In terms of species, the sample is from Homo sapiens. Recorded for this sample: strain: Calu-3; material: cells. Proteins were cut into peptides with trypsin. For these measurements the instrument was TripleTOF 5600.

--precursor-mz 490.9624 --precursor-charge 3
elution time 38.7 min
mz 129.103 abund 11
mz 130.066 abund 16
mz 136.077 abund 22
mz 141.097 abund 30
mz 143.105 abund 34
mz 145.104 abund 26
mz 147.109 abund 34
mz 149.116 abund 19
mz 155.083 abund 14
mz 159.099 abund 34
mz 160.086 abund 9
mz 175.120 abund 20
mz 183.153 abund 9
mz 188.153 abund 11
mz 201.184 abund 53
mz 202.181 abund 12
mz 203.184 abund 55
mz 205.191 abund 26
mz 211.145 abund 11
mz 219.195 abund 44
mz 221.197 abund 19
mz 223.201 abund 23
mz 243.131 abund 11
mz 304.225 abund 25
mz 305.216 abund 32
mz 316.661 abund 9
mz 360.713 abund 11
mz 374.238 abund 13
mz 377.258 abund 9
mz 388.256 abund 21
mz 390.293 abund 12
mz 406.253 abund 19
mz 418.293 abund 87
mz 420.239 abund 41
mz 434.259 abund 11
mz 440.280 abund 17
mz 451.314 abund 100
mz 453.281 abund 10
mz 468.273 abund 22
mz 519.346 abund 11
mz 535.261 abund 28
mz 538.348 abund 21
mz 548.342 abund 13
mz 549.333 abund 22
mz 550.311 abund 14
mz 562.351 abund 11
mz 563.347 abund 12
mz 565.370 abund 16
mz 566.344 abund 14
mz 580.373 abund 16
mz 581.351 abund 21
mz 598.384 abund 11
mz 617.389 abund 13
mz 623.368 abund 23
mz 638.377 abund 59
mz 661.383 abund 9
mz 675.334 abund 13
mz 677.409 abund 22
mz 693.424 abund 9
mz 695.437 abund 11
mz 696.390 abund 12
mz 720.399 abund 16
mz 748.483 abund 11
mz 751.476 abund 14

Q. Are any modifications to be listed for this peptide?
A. Yes, record an iTRAQ 8-plex tag on the N-terminus and an iTRAQ 8-plex tag on K8.

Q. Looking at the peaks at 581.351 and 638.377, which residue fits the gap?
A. Delta = 57.026; match: glycine (G) (residue mass 57.021).

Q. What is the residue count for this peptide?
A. The peptide has 8 residues.

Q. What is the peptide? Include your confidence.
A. [+304.2054]-YLGIPGDK[+304.2054]
Reliability: secure, 99%
Close rivals: none close

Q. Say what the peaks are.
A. 136.08 [Imm-Y]; 360.71 [y4++]; 440.28 [a1]; 451.31 [y1]; 468.27 [b1]; 548.34 [y2-H2O]; 563.35 [b2-H2O]; 566.34 [y2]; 581.35 [b2]; 623.37 [y3]; 638.38 [b3]; 751.48 [b4]